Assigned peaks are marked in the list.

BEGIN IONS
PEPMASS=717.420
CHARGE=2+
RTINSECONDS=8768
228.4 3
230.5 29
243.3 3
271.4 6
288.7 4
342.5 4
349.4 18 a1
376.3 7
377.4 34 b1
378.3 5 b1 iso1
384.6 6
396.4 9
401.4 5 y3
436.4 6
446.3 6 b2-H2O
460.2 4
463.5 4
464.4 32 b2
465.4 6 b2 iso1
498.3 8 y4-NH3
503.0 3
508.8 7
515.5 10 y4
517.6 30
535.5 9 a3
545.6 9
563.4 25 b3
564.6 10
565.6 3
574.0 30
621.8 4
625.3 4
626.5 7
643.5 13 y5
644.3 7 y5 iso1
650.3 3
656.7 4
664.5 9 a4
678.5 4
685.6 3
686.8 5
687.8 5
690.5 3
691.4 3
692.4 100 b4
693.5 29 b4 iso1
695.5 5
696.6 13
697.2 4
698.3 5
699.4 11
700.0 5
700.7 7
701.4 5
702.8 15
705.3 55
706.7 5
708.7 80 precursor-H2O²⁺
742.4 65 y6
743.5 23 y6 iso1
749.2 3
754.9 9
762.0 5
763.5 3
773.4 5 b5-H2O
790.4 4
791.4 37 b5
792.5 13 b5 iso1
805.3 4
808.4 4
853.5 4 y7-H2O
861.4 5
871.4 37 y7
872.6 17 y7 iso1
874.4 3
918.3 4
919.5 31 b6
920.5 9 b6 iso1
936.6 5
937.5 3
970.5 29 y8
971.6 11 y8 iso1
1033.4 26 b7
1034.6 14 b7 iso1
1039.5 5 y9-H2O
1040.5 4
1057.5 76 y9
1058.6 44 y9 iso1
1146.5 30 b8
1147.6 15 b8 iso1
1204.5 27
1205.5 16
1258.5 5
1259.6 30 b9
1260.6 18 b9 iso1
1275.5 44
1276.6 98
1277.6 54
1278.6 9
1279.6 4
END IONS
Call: (tmt)-FSVEVQNLLR 99%
Modifications: a TMT 6/10/11-plex tag on the N-terminus
Formula: C62[13C]4H109N16[15N]O18
Calculated mass: 1432.8241 Da
Cleavages seen: 9 of 9
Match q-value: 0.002
From protein: Adhesion G protein-coupled receptor E5 (Adgre5, Q9Z0M6)
Species: Mus musculus

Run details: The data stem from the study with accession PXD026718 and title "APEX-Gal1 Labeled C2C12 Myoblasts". Source organism: Mus musculus. Conditions of this sample: strain: C2C12; material: myoblast cells; treatment: APEX-galectin-1 proximity labeling; extract: streptavidin enrichment of biotinylated proteins. The digest was prepared with trypsin. Fragmentation was carried out by CID, with Orbitrap Fusion as the instrument. Fragment m/z values are accurate only to about 0.5.